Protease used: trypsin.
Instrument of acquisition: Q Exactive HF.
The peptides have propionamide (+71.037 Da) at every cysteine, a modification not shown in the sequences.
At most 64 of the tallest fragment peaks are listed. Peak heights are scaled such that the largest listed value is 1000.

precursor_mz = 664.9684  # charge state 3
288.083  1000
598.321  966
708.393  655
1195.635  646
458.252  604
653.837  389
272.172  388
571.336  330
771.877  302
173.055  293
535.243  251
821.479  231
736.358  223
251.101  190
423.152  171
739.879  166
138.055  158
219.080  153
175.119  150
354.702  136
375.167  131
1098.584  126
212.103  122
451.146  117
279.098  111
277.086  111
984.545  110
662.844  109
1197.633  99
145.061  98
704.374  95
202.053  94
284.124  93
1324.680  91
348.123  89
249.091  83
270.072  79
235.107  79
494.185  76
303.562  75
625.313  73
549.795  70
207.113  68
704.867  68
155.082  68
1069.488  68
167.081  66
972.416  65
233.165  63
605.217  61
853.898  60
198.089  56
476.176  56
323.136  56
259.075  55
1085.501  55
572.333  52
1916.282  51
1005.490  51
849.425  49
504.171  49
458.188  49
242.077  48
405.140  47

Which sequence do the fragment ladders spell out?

The neutral mass is 1991.883 Da for the 3+ precursor at m/z 664.9684.

In the y series, reading runs from the C-terminus and begins at water plus a proton (19.018):
y1 175.119: +156.101 = R
y2 272.172: +97.053 = P
y3 458.252: +186.080 = W
y4 571.336: +113.084 = L/I
y5 708.393: +137.057 = H
y6 821.479: +113.086 = L/I
y7 984.545: +163.066 = Y
y8 1098.584: +114.039 = N
y9 1195.635: +97.051 = P
y10 1324.680: +129.045 = E
Going from the last y ion to the whole peptide (MH+): 668.21 = a stretch of undetermined residues

The b-ion series, read from the N-terminus, with a start of 1.007 (one proton):
b2 173.055: +172.048 = possibly D + G
b3 288.083: +115.028 = D
b4 451.146: +163.063 = Y

From b 451.146, y 1324.680 and the neutral mass: 218.07 = possibly A + M(+15.99), or M + S

Sequence with mass gaps: (172.048 Da)DY(218.07 Da)EPNYLHLWPR. Leu and Ile weigh the same, so both are written L.

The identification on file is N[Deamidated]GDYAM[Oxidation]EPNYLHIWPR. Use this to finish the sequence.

N[Deamidated]G weighs 172.048, for the gap of 172.048.
AM[Oxidation] weighs 218.073, for the gap of 218.07.
The whole peptide comes to 1991.884 Da, against 1991.883 measured.

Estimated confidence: 98%
Identified fragments:
145.061,a2
173.055,b2
175.119,y1
207.113,int(YA-CO)
212.103,int(PN)
219.080,int(AM[Oxidation])
235.107,int(YA)
249.091,int(M[Oxidation]E-CO)
251.101,int(DY-CO)
259.075,int(M[Oxidation]E-H2O)
270.072,b3-H2O
272.172,y2
277.086,int(M[Oxidation]E)
279.098,int(DY)
288.083,b3
348.123,int(AM[Oxidation]E)
354.702,y5^2+
375.167,int(PNY)
423.152,a4
451.146,b4
458.252,y3
504.171,b5-H2O
549.795,y8^2+
571.336,y4
598.321,y9^2+
605.217,b6-CH4SO
625.313,int(PNYLH)
653.837,y10-H2O^2+
662.844,y10^2+
708.393,y5
736.358,y11^2+
739.879,y12-CH4SO^2+
771.877,y12^2+
821.479,y6
984.545,y7
1098.584,y8
1195.635,y9
1324.680,y10